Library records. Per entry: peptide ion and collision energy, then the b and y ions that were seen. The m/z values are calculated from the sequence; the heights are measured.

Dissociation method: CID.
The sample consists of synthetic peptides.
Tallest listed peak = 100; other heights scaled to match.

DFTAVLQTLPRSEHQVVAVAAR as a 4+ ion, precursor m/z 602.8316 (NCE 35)
175.119	4	y1
244.153	2	y5^2+
246.156	3	y2
263.103	29	b2
293.687	2	y6^2+
317.193	7	y3
317.523	7	y9^3+
343.221	4	y7^2+
360.537	1	y10^3+
364.150	18	b3
389.547	6	y11^3+
407.251	7	y8^2+
416.262	12	y4
435.187	13	b4
441.581	2	y12^3+
475.780	4	y9^2+
487.299	33	y5
534.256	28	b5
540.301	5	y10^2+
545.309	15	y15^3+
575.297	9	b15^3+
586.367	49	y6
587.995	44	y16^3+
608.320	4	b16^3+
621.846	6	b11^2+
625.690	100	y17^3+
641.343	15	b17^3+
647.340	14	b6
661.868	6	y12^2+
665.022	9	b18^3+
665.362	9	b12^2+
685.436	36	y7
698.044	10	b19^3+
710.394	29	y13^2+
721.723	21	b20^3+
729.883	3	b13^2+
745.402	6	b21^3+
765.097	3	y21^3+
766.936	4	y14^2+
775.398	11	b7
798.412	10	b14^2+
813.494	4	y8
817.460	8	y15^2+
862.442	2	b15^2+
876.446	12	b8
881.490	3	y16^2+
911.976	6	b16^2+
938.032	2	y17^2+
950.553	1	y9
961.510	4	b17^2+
987.566	1	y18^2+
989.530	5	b9
997.029	4	b18^2+
1046.563	1	b19^2+
1079.596	1	y10
1086.583	1	b10
1117.600	1	b21^2+
1147.142	1	y21^2+
1166.628	1	y11
1322.729	1	y12
1329.716	1	b12

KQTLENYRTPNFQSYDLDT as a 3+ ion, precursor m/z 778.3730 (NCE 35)
235.092	2	y2
236.150	1	b4^2+
257.161	1	b2
348.177	1	y3
358.208	1	b3
439.224	1	b7^2+
463.203	2	y4
471.293	1	b4
517.275	7	b8^2+
567.799	8	b9^2+
600.335	1	b5
616.325	2	b10^2+
626.267	3	y5
673.347	9	b11^2+
713.299	7	y6
714.378	5	b6
728.839	3	y12^2+
746.881	19	b12^2+
810.910	42	b13^2+
841.357	3	y7
854.426	20	b14^2+
867.392	1	y14^2+
877.441	2	b7
931.913	1	y15^2+
935.958	38	b15^2+
988.426	2	y8
988.455	2	y16^2+
993.471	57	b16^2+
1033.542	1	b8
1038.979	1	y17^2+
1050.013	100	b17^2+
1102.469	1	y9
1107.527	37	b18^2+
1134.590	1	b9
1199.521	1	y10
1231.643	1	b10
1300.569	1	y11
1345.686	1	b11
1456.670	1	y12
1492.754	1	b12

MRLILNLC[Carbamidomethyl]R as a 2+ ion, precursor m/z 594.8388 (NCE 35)
175.119	8	y1
288.149	28	b2
314.204	1	b5^2+
335.150	11	y2
338.184	9	y5^2+
371.226	3	b6^2+
401.233	9	b3
427.768	5	b7^2+
448.234	14	y3
451.268	92	y7^2+
514.317	23	b4
529.319	19	y8^2+
562.277	49	y4
627.401	20	b5
675.361	69	y5
741.444	30	b6
788.445	56	y6
854.528	41	b7
901.529	100	y7
1014.559	36	b8
1057.630	1	y8

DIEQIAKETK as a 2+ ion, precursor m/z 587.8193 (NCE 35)
229.118	19	b2
248.160	57	y2
345.213	1	y6^2+
358.161	17	b3
377.203	14	y3
409.243	7	y7^2+
473.764	58	y8^2+
486.219	28	b4
505.298	27	y4
514.767	2	b9^2+
530.306	84	y9^2+
576.335	84	y5
599.304	18	b5
670.341	20	b6
689.419	54	y6
798.436	7	b7
817.478	49	y7
927.478	100	b8
946.520	57	y8
1028.526	26	b9

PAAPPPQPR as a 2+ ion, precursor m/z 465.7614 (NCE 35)
169.097	22	b2
175.119	1	y1
240.134	38	b3
249.145	1	y4^2+
272.172	2	y2
297.672	7	y5^2+
337.187	6	b4
346.198	100	y6^2+
381.716	29	y7^2+
400.230	1	y3
417.235	1	y8^2+
434.240	1	b5
497.283	4	y4
531.293	1	b6
594.336	17	y5
659.351	2	b7
691.389	88	y6
756.404	1	b8
762.426	25	y7
833.463	4	y8

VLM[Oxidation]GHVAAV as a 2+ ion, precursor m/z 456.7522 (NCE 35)
189.123	29	y2
213.160	27	b2
260.160	4	y3
327.176	4	b6^2+
350.676	6	y7^2+
359.229	5	y4
360.195	14	b3
362.694	15	b7^2+
398.213	100	b8^2+
407.218	37	y8^2+
417.217	1	b4
496.288	2	y5
553.309	35	y6
554.276	17	b5
653.344	15	b6
700.345	98	y7
724.381	64	b7
795.418	87	b8
813.429	8	y8

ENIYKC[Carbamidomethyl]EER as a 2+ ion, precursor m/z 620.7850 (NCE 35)
175.119	3	y1
244.093	21	b2
304.162	55	y2
324.671	1	b5^2+
357.177	18	b3
361.169	5	y5^2+
433.204	11	y3
442.700	18	y6^2+
469.208	1	b7^2+
499.242	24	y7^2+
520.240	6	b4
533.729	1	b8^2+
556.264	55	y8^2+
593.235	88	y4
648.335	1	b5
721.330	71	y5
808.366	3	b6
884.393	100	y6
937.408	34	b7
997.477	17	y7
1066.451	11	b8
1111.520	1	y8

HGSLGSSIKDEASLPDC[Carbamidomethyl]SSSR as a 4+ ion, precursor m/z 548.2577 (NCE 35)
175.095	1	y3^2+
175.119	1	y1
195.088	1	b2
198.106	1	b4^2+
262.151	1	y2
270.132	1	b6^2+
282.120	1	b3
289.828	1	b9^3+
298.626	1	y5^2+
313.648	1	b7^2+
349.183	2	y3
356.140	1	y6^2+
371.184	1	b11^3+
404.666	100	y7^2+
434.238	10	b9^2+
436.215	5	y4
452.225	3	b5
461.208	10	y8^2+
461.569	10	b14^3+
484.553	4	y13^3+
491.751	2	b10^2+
493.919	2	b15^3+
504.724	4	y9^2+
532.262	4	b16^3+
539.257	42	b6
540.243	11	y10^2+
551.258	1	y15^3+
580.269	1	y16^3+
585.605	3	b17^3+
591.791	4	b12^2+
596.246	4	y5
599.276	1	y17^3+
604.764	1	y11^2+
614.616	2	b18^3+
626.289	34	b7
635.307	17	b13^2+
636.970	1	y18^3+
643.627	1	b19^3+
662.278	1	y12^2+
672.637	1	b20^3+
684.988	1	y20^3+
691.849	94	b14^2+
711.273	3	y6
726.325	3	y13^2+
739.373	5	b8
740.376	2	b15^2+
782.867	1	y14^2+
797.889	2	b16^2+
808.325	31	y7
826.383	1	y15^2+
867.468	11	b9
877.904	1	b17^2+
898.410	1	y17^2+
921.409	1	y8
921.420	1	b18^2+
954.952	1	y18^2+
982.495	1	b10
998.468	1	y19^2+
1008.441	1	y9
1008.452	1	b20^2+
1026.979	1	y20^2+

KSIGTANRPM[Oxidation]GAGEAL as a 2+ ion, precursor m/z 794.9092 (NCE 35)
329.218	4	b3
332.182	1	y3
386.240	5	b4
389.203	2	y4
460.240	2	y5
463.264	1	b9^2+
487.287	4	b5
516.251	1	y10^2+
517.262	6	y6
536.782	2	b10^2+
551.769	1	y11^2+
558.325	6	b6
565.293	6	b11^2+
600.811	20	b12^2+
629.322	12	b13^2+
664.297	6	y7
672.367	8	b7
687.346	7	y14^2+
693.843	90	b14^2+
729.362	100	b15^2+
730.862	30	y15^2+
761.350	34	y8
828.469	36	b8
917.451	14	y9
925.521	1	b9
1031.494	24	y10
1072.557	16	b10
1102.531	25	y11
1129.578	6	b11
1200.615	4	b12
1203.579	12	y12
1257.637	1	b13
1260.600	33	y13
1373.684	15	y14
1386.679	1	b14
1457.717	1	b15
1460.716	21	y15

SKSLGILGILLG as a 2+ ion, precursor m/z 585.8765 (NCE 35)
189.123	9	y2
216.134	12	b2
302.207	15	y3
303.166	5	b3
350.224	1	b7^2+
415.292	4	y4
416.250	9	b4
435.276	3	b9^2+
472.313	18	y5
473.272	8	b5
491.818	40	b10^2+
542.360	1	y11^2+
548.360	80	b11^2+
698.481	8	y7
699.440	41	b7
755.503	9	y8
756.461	11	b8
868.587	3	y9
869.545	57	b9
955.619	9	y10
982.630	100	b10

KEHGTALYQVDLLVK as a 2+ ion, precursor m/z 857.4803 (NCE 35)
246.181	1	y2
258.145	1	b2
359.265	4	y3
369.201	1	b7^2+
395.204	5	b3
450.732	1	b8^2+
452.225	4	b4
472.349	22	y4
489.287	1	y8^2+
553.273	6	b5
564.296	3	b10^2+
581.348	3	y10^2+
587.376	9	y5
621.809	14	b11^2+
624.310	7	b6
660.382	4	y12^2+
678.351	19	b12^2+
686.445	14	y6
728.912	100	y13^2+
734.893	49	b13^2+
737.394	20	b7
784.428	65	b14^2+
793.433	35	y14^2+
814.503	15	y7
900.457	27	b8
977.567	24	y8
1028.516	8	b9
1090.651	17	y9
1127.584	8	b10
1161.688	14	y10
1242.611	32	b11
1262.735	10	y11
1319.757	24	y12
1355.695	5	b12
1456.816	8	y13
1468.779	13	b13
1567.848	8	b14
1585.858	2	y14